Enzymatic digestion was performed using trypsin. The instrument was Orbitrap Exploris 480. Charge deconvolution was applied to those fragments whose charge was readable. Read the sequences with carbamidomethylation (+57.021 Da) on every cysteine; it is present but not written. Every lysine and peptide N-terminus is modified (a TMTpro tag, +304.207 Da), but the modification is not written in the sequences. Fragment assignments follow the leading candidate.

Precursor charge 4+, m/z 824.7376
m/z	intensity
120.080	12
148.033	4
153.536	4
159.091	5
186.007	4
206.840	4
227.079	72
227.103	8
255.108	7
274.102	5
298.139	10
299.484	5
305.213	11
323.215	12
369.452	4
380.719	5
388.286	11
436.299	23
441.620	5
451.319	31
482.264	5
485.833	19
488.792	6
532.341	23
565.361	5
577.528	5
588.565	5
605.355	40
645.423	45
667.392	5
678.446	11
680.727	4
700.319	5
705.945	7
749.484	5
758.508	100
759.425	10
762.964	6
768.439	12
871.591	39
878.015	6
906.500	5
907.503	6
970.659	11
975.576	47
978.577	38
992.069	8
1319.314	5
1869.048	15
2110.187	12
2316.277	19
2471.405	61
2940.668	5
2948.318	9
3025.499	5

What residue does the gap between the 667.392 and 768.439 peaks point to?
With a residue mass of 101.048, threonine (T) matches the gap of 101.047.

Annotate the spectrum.
mz,ion
451.319,y1 +K
667.392,y3 +SE
768.439,y4 +T
978.577,y6 +PI
705.945,y7²⁺ +K
762.964,y8²⁺ +N
1869.048,y11 +DTQ
2110.187,y14 +GAI
532.341,b2 +LN
645.423,b3 +I
758.508,b4 +I
871.591,b5 +I
970.659,b6 +V
274.102,int(SEG)
305.213,tag ion

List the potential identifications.
LNIIIVSEGAIDTQNKPITSEK
Reliability: confident, 99%

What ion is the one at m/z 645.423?
m/z 645.423 is labelled b3, which refers to the first 3 residues (LNI), charge 1+.

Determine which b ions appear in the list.
b2, b3, b4, b5 and b6.

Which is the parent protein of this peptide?
ATP-dependent 6-phosphofructokinase, platelet type (Pfkp, P47860), residues 266 to 287.